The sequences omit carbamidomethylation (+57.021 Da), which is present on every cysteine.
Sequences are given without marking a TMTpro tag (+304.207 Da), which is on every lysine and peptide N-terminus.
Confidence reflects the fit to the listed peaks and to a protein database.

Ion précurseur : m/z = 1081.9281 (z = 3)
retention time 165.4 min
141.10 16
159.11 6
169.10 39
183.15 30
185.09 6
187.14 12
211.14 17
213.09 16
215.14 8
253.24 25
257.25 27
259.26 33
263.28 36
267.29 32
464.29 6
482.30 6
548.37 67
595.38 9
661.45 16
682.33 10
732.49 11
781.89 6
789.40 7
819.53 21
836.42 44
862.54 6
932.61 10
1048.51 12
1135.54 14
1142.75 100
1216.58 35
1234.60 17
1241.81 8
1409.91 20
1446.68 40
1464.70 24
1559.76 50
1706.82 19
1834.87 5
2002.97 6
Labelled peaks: {"183.15": "int. PI-CO", "185.09": "int. PD-CO", "211.14": "int. PI", "213.09": "int. PD", "215.14": "int. TL", "548.37": "y2+", "595.38": "int. PILSAL", "661.45": "y3+", "732.49": "y4+", "819.53": "y5+", "836.42": "b5+", "932.61": "y6+", "1048.51": "b7+", "1135.54": "b8+", "1142.75": "y8+", "1216.58": "b9-H2O+", "1234.60": "b9+", "1241.81": "y9+", "1409.91": "y11+", "1446.68": "b11-H2O+", "1464.70": "b11+", "1559.76": "b12-H2O+", "1706.82": "b13+", "1834.87": "b14+", "2002.97": "b16+"}
Peptide call: LCSGNPDSVETLEQPAVPILSALPK
Conf.: 0.99
Also possible: none found
Modified residues: only the fixed ones | Explained intensity: 69% | Bonds covered: 14 of 24 | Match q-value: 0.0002 | Order taken from the database: L1-N5, P6-D7, E10-T11, L12-E13, P15-A16, P18-I19, P24-K25

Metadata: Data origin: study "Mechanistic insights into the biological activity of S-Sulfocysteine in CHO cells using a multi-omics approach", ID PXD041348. The sample was taken from Cricetulus griseus. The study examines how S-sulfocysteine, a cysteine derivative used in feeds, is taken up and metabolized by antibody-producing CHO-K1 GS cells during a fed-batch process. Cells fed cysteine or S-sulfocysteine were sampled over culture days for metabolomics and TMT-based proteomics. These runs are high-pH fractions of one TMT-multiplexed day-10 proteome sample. The peptides result from digestion with trypsin. Spectra were acquired on timsTOF Pro.